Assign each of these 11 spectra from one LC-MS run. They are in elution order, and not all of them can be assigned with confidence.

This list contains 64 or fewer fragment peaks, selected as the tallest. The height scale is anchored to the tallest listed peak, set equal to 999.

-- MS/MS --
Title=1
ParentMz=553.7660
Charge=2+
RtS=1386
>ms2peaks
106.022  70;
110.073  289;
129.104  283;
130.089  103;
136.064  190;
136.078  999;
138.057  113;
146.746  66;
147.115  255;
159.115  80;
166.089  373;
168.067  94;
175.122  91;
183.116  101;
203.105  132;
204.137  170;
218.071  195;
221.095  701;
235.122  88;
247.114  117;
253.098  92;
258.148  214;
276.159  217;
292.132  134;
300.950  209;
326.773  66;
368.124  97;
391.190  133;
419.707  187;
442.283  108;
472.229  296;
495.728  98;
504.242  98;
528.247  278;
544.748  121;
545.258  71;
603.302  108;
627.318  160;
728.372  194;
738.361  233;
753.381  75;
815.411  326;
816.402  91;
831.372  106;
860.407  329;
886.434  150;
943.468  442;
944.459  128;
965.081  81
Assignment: YGASTVHDEK, probability 0.99
Modifications: none; Formula: C47H71N13O18; Organism: Carnobacterium divergens; Precursor neutral mass: 1105.517 Da; Specificity: one end was not made by the enzyme; Stretches of unproven order: none
Interpreted peaks: y1 at 147.115; y2 at 276.159; y3 at 391.190; y4 at 528.247; y5 at 627.318; y6 at 728.372; y8 at 886.434; y9 at 943.468; y9 2+ at 472.229; b2 at 221.095; b3 at 292.132; b8 at 831.372; y1-H2O at 129.104; y1-NH3 at 130.089; y2-H2O at 258.148; p-NH3 2+ at 545.258; internal HD at 253.098; immonium H at 110.073; immonium Y at 136.078

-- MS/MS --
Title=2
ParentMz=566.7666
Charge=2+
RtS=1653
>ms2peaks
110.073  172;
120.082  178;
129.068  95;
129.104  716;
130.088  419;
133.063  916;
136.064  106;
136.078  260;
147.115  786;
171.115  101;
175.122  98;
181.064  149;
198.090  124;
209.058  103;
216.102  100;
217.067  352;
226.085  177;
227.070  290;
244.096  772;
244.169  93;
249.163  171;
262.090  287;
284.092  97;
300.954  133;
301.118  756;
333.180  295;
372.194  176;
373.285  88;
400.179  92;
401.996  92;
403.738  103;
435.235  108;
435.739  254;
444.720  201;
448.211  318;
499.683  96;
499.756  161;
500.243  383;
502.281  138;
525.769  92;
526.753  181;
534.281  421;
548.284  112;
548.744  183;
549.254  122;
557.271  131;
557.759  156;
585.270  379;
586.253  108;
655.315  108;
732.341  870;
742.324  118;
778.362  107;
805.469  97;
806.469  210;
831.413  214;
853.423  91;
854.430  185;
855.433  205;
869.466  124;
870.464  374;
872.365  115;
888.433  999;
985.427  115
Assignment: DQGVFHDGEK isolated at M+1, probability 0.99
Modifications: none; Formula: C48H70N14O18; Precursor neutral mass: 1131.519 Da (M+1 peak); Stretches of unproven order: D1-Q2, G8-E9
Interpreted peaks: y1 at 147.115; y3 at 333.180; y4 at 448.211; y5 at 585.270; y6 at 732.341; y7 at 831.413; y8 at 888.433; y8 2+ at 444.720; b2 at 244.096; b3 at 301.118; b7 2+ at 400.179; y1-H2O at 129.104; y1-NH3 at 130.088; b2-H2O at 226.085; b2-NH3 at 227.070; b3-NH3 at 284.092; a2 at 216.102; immonium H at 110.073; immonium F at 120.082

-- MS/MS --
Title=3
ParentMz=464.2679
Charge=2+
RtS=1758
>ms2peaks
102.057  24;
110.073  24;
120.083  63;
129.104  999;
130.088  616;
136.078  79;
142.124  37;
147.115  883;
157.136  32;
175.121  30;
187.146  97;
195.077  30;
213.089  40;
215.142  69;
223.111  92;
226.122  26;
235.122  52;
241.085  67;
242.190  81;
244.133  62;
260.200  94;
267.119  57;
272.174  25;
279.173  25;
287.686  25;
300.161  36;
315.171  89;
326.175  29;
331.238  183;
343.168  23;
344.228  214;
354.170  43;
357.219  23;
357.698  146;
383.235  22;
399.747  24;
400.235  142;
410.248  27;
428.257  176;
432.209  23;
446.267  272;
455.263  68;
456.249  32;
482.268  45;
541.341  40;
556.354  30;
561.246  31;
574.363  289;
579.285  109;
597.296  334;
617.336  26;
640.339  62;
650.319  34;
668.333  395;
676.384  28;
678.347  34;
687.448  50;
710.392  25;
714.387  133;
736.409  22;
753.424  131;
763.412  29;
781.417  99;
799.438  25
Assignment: EE[Dehydrated]IKDAIK, probability 0.75; else E[Dehydrated]EIKDAIK, probability 0.15
Organism: Carnobacterium divergens; Precursor neutral mass: 926.521 Da
Interpreted peaks (first sequence): y1 at 147.115; y2 at 260.200; y3 at 331.238; y4 at 446.267; y5 at 574.363; y5 2+ at 287.686; y6 at 687.448; y6 2+ at 344.228; y7 2+ at 399.747; b2 at 241.085; b3 at 354.170; b4 at 482.268; b5 at 597.296; b6 at 668.333; b7 at 781.417; y1-H2O at 129.104; y1-NH3 at 130.088; y2-H2O at 242.190; y4-H2O at 428.257; y5-H2O at 556.354; y5-NH3 2+ at 279.173; b5-H2O at 579.285; b6-H2O at 650.319; b7-H2O at 763.412; a1 at 102.057; a2 at 213.089; a3 at 326.175; a6 at 640.339; a7 at 753.424; p-H2O 2+ at 455.263; internal KD at 244.133; internal DAI at 300.161; internal KDA at 315.171; internal IKD at 357.219

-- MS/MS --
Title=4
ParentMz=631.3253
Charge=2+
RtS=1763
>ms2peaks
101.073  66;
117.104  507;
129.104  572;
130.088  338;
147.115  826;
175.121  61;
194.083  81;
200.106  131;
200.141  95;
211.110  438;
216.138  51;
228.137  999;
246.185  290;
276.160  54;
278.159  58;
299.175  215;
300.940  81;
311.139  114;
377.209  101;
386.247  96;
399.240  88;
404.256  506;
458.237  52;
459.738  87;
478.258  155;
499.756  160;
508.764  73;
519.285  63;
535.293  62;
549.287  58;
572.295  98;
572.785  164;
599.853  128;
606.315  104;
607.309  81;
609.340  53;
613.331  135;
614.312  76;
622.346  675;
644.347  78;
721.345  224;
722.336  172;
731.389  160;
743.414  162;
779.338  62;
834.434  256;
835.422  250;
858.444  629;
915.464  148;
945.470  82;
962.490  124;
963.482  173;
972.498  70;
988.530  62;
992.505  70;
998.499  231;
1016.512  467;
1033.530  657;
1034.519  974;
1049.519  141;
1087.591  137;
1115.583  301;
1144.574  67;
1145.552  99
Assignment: VQAQ[Deamidated]LDQTTEK, probability 0.90; else VQAQLDQ[Deamidated]TTEK, probability 0.05
Modifications: deamidation on Q4; Formula: C52H88N14O22; Precursor neutral mass: 1260.636 Da; Stretches of unproven order: V1-Q2
Interpreted peaks (first sequence): y1 at 147.115; y2 at 276.160; y3 at 377.209; y4 at 478.258; y5 at 606.315; y6 at 721.345; y7 at 834.434; y8 at 963.482; y9 at 1034.519; b2 at 228.137; b3 at 299.175; y1-H2O at 129.104; y1-NH3 at 130.088; y8-H2O at 945.470; y9-H2O at 1016.512; y10-H2O at 1144.574; y10-NH3 at 1145.552; y10-H2O 2+ at 572.785; b2-NH3 at 211.110; a2 at 200.141; immonium Q at 101.073

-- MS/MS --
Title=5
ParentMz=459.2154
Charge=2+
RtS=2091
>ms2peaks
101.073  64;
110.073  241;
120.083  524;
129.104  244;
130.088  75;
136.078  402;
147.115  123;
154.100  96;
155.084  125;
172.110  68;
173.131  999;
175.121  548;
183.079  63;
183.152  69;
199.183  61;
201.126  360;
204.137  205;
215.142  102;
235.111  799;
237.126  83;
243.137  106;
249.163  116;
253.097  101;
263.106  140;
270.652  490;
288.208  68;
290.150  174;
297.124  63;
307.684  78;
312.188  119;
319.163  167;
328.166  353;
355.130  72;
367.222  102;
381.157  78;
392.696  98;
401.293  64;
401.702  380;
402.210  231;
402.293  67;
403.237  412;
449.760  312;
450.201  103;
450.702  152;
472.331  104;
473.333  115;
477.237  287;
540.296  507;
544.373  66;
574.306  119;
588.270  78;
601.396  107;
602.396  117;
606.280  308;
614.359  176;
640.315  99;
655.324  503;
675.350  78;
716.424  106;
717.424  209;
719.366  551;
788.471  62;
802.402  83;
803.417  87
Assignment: N[Deamidated]FDHLDR, probability 0.99
Modifications: deamidation on N1; Formula: C39H56N12O14; Precursor neutral mass: 916.416 Da; Stretches of unproven order: none
Interpreted peaks: y1 at 175.121; y2 at 290.150; y3 at 403.237; y4 at 540.296; y4 2+ at 270.652; y5 at 655.324; y5 2+ at 328.166; y6 at 802.402; y6 2+ at 401.702; b2 at 263.106; y5-H2O 2+ at 319.163; y6-H2O 2+ at 392.696; a2 at 235.111; p-NH3 2+ at 450.702; internal DH at 253.097; immonium H at 110.073; immonium F at 120.083

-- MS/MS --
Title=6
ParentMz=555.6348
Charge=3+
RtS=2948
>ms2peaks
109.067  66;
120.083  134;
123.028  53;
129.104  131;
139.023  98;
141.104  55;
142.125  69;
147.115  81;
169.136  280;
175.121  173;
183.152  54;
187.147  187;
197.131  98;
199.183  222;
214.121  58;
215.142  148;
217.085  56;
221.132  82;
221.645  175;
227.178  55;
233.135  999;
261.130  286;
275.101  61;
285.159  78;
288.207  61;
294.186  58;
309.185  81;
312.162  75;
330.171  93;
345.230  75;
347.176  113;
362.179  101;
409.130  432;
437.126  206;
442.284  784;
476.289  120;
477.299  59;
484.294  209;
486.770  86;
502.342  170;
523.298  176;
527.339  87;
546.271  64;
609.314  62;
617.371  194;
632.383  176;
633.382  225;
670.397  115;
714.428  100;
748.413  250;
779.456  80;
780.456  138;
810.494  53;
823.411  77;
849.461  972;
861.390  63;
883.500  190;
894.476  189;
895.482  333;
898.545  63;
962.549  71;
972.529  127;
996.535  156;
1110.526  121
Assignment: KW[Dioxidation]YVVDATDIPLGR, probability 0.90
Modifications: dioxidation on W2; Formula: C76H117N19O23; Precursor neutral mass: 1663.883 Da; Stretches of unproven order: K1-W2, Y3-V4, V5-D6, A7-T8, L12-G13
Interpreted peaks: y1 at 175.121; y3 at 345.230; y4 at 442.284; y4 2+ at 221.645; y6 at 670.397; b2 at 347.176; b4 at 609.314; b6 at 823.411; b9 at 1110.526

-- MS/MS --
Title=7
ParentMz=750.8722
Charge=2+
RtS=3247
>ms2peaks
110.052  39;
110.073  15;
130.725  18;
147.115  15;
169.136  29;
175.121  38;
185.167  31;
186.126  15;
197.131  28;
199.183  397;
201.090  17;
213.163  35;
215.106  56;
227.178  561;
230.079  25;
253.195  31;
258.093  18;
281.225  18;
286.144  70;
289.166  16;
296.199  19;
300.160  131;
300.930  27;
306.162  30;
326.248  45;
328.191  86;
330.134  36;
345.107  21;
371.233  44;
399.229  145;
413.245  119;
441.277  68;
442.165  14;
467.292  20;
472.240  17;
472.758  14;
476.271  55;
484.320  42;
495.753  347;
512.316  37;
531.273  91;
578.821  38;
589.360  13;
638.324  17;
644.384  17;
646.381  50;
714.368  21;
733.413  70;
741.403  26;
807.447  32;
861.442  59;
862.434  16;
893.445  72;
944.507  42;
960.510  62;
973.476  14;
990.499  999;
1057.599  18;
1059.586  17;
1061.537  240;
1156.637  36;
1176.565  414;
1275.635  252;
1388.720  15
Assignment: DNDPVVFLEH[Carbamidomethyl]MK, probability 0.25; else DNDPVVFLEHM[Carbamidomethyl]K, probability 0.10
Precursor neutral mass: 1499.730 Da
Interpreted peaks (first sequence): y1 at 147.115; y3 at 472.240; y5 at 714.368; y6 at 861.442; y7 at 960.510; y8 at 1059.586; y9 at 1156.637; y9 2+ at 578.821; b2 at 230.079; b3 at 345.107; b4 at 442.165; immonium H at 110.073

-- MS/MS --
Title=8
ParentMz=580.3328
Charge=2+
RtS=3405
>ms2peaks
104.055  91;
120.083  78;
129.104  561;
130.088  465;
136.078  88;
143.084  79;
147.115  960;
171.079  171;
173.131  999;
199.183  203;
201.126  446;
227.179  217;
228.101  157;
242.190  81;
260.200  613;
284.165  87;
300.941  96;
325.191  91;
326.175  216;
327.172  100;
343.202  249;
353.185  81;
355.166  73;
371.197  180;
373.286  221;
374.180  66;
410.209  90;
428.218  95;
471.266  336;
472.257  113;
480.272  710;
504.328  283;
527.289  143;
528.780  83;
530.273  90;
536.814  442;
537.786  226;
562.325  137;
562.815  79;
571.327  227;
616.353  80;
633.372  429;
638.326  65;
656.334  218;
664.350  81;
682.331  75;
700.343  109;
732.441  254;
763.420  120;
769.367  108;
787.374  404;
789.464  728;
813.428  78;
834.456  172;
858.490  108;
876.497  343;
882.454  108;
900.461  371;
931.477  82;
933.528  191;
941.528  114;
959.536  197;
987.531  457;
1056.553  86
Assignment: SLT[Dehydrated]SGVEMLLK, probability 0.85
Modifications: dehydration on T3; Formula: C51H90N12O16S; Precursor neutral mass: 1158.651 Da; Stretches of unproven order: none
Interpreted peaks: y1 at 147.115; y2 at 260.200; y3 at 373.286; y4 at 504.328; y5 at 633.372; y6 at 732.441; y7 at 789.464; y8 at 876.497; y9 at 959.536; y9 2+ at 480.272; y10 2+ at 536.814; b2 at 201.126; b3 at 284.165; b4 at 371.197; b5 at 428.218; b6 at 527.289; b7 at 656.334; b8 at 787.374; b9 at 900.461; y1-H2O at 129.104; y1-NH3 at 130.088; y2-H2O at 242.190; y8-H2O at 858.490; y9-H2O at 941.528; y9-H2O 2+ at 471.266; b4-H2O at 353.185; b5-H2O at 410.209; b7-H2O at 638.326; b8-H2O at 769.367; b9-H2O at 882.454; a2 at 173.131; a4 at 343.202; p-H2O 2+ at 571.327; internal T[Dehydrated]S-CO at 143.084; internal T[Dehydrated]S at 171.079; internal LL-CO at 199.183; internal LL at 227.179; internal T[Dehydrated]SG at 228.101; internal T[Dehydrated]SGV at 327.172; internal EML at 374.180; immonium M at 104.055

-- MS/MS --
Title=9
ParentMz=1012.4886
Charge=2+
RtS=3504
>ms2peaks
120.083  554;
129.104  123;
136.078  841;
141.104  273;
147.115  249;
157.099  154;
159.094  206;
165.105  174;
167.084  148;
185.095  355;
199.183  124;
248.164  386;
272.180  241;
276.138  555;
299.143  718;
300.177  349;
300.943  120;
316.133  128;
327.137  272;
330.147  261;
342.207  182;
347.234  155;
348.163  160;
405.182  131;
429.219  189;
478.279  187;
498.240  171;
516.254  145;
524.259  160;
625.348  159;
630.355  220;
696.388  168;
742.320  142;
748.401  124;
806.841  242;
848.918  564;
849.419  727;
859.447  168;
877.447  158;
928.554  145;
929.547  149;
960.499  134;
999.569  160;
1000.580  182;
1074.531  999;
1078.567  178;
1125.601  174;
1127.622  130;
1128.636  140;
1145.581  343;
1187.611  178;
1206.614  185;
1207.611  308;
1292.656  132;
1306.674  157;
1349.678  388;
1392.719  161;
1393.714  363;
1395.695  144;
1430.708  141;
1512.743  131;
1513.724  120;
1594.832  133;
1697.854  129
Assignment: YYPSYGFANTYAFMVTK isolated at M+1, probability 0.99
Modifications: none; Formula: C98H131N19O26S; Precursor neutral mass: 2022.963 Da (M+1 peak); Stretches of unproven order: P3-S4, A8-N9
Interpreted peaks: y1 at 147.115; y2 at 248.164; y3 at 347.234; y4 at 478.279; y5 at 625.348; y6 at 696.388; y7 at 859.447; y8 at 960.499; y10 at 1145.581; y11 at 1292.656; y12 at 1349.678; y13 at 1512.743; y15 2+ at 848.918; b2 at 327.137; y1-H2O at 129.104; a2 at 299.143; internal PS-CO at 157.099; internal PS-H2O at 167.084; internal PS at 185.095; internal GFA at 276.138; internal YPS-H2O at 330.147; internal YPS at 348.163; internal PSYG at 405.182; immonium F at 120.083; immonium Y at 136.078; y15 2+ isotope at 849.419

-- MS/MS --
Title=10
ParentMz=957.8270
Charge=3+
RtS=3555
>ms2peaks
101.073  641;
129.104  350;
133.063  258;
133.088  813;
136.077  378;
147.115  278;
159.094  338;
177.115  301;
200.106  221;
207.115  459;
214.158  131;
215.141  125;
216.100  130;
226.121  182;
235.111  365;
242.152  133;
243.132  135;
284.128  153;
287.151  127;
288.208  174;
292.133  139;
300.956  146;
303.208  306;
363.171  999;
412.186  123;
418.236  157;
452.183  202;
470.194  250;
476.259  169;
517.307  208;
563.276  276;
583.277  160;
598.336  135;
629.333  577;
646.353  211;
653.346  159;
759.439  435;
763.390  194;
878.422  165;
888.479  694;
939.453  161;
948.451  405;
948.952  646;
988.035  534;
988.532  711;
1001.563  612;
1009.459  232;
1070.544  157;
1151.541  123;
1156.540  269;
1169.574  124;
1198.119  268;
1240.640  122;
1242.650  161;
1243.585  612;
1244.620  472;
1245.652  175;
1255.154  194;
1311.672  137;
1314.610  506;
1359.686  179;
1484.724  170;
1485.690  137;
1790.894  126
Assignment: AYQISQFDKPIGYDGWIEIEVDGVK isolated at M+1, probability 0.98
Modifications: none; Formula: C133H196N30O41; Organism: Carnobacterium divergens; Precursor neutral mass: 2870.459 Da (M+1 peak); Stretches of unproven order: A1-Y2, S5-Y13, D14-W16, G23-V24
Interpreted peaks: y1 at 147.115; y3 at 303.208; y4 at 418.236; y5 at 517.307; y6 at 646.353; y7 at 759.439; y8 at 888.479; y9 at 1001.563; y12 at 1359.686; y21 2+ at 1198.119; b2 at 235.111; b3 at 363.171; b4 at 476.259; y1-H2O at 129.104; y6-NH3 at 629.333; y22-H2O 2+ at 1245.652; a2 at 207.115; immonium Q at 101.073; immonium Y at 136.077; immonium W at 159.094

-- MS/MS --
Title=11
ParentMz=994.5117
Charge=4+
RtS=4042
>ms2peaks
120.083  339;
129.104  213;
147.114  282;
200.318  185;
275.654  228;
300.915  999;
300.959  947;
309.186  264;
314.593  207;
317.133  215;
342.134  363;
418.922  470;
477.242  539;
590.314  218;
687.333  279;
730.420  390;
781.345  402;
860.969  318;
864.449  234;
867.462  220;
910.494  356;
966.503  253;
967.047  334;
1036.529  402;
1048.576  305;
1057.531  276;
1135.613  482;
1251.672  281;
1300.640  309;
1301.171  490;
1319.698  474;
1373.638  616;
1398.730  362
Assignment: GFGFGHNINLMNAPEDYYLVFNPDILFKEEEIVK isolated at M+2, probability 0.60
Precursor neutral mass: 3974.018 Da (M+2 peak)
Interpreted peaks: y1 at 147.114; y5 2+ at 309.186; y12 2+ at 730.420; y14 2+ at 860.969; y15 2+ at 910.494; y16 2+ at 967.047; y17 2+ at 1048.576; y21 3+ at 867.462; b10 at 1057.531; b13 at 1373.638; b13 2+ at 687.333; y1-H2O at 129.104; internal MNA at 317.133; internal PED at 342.134; internal PEDYYL at 781.345; immonium F at 120.083

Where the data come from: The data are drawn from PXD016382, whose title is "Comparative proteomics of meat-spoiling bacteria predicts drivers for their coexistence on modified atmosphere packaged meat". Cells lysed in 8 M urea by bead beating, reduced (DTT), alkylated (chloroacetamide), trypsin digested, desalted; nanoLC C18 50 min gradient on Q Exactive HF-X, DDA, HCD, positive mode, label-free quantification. Sample details: material: bacterial cells; medium: meat simulation medium; time: exponential growth phase. Protease used: trypsin. Acquisition: HCD on Q Exactive HF-X.